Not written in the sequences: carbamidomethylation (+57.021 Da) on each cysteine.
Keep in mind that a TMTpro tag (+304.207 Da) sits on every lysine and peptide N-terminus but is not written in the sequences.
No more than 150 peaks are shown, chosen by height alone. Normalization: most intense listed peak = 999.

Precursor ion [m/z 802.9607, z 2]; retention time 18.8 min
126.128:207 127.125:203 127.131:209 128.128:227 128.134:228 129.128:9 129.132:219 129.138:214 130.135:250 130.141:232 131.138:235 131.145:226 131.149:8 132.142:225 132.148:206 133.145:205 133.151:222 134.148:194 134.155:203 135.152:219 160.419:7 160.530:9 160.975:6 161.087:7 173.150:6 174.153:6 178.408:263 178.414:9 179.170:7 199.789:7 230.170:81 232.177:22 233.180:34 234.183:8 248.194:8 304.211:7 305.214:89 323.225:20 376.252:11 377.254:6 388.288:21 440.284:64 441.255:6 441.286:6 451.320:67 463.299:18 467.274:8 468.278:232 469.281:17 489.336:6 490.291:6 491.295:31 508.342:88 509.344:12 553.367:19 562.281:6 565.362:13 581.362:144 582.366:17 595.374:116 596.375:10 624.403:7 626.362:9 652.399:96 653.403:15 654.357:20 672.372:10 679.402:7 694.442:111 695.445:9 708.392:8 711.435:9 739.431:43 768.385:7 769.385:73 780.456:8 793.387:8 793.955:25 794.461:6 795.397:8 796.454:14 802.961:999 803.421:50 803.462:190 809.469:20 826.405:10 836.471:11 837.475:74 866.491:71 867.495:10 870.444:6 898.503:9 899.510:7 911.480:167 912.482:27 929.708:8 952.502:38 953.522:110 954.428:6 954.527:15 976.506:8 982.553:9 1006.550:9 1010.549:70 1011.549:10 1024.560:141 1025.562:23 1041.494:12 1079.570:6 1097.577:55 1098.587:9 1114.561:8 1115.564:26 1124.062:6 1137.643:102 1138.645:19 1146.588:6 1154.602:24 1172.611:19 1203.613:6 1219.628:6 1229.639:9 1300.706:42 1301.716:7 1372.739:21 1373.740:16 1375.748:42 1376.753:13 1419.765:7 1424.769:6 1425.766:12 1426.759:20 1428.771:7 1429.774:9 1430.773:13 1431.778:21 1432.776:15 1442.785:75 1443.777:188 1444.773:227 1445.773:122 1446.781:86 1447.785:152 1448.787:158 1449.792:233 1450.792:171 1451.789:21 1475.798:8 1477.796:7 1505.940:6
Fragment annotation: {"126.128": "reporter", "127.125": "reporter", "127.131": "reporter", "128.128": "reporter", "128.134": "reporter", "129.128": "reporter", "129.132": "reporter", "129.138": "reporter", "130.135": "reporter", "130.141": "reporter", "131.138": "reporter", "131.145": "reporter", "131.149": "reporter", "132.142": "reporter", "132.148": "reporter", "133.145": "reporter", "133.151": "reporter", "134.148": "reporter", "134.155": "reporter", "135.152": "reporter", "305.214": "intact tag", "440.284": "a1", "441.286": "a1 13C", "451.320": "y1", "468.278": "b1", "469.281": "b1 13C", "508.342": "y2", "509.344": "y2 13C", "553.367": "a2", "581.362": "b2", "582.366": "b2 13C", "595.374": "y3", "596.375": "y3 13C", "624.403": "a3", "652.399": "b3", "653.403": "b3 13C", "694.442": "y4", "695.445": "y4 13C", "711.435": "a4", "739.431": "b4", "793.955": "precursor-H2O²⁺", "794.461": "precursor-H2O²⁺ 13C", "796.454": "b5", "802.961": "precursor²⁺", "803.462": "precursor²⁺ 13C", "809.469": "y5", "866.491": "y6", "867.495": "y6 13C", "911.480": "b6", "912.482": "b6 13C", "953.522": "y7", "954.527": "y7 13C", "982.553": "a7", "1006.550": "y8-H2O", "1010.549": "b7", "1011.549": "b7 13C", "1024.560": "y8", "1025.562": "y8 13C", "1079.570": "b8-H2O", "1097.577": "b8", "1098.587": "b8 13C", "1137.643": "y9", "1138.645": "y9 13C", "1154.602": "b9"}
Candidate: YIASGDVSGK
Certainty: confident, 99%
Next best: none found
Modified residues: only the fixed ones
Molecular formula: C59[13C]14H119N13[15N]4O22
Theoretical neutral mass: 1603.9067 Da
Intensity explained: 72%
Bonds covered: 9 of 9
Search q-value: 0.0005
Species: Homo sapiens
Residues the ladder does not order: none

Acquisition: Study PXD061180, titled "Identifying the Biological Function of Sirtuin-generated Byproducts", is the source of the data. The sample under study is from Homo sapiens. Recorded for this sample: strain: HCT116; material: cell lysate; extract: soluble fraction after 48-58 °C heat gradient; multiplexed treatments: water control, O-acetyl-ADP-ribose, ADP-ribose, nicotinamide, NAD, AMP (1 mM each). The digesting enzyme was trypsin. MS instrument: Orbitrap Fusion Lumos | fragmentation: HCD.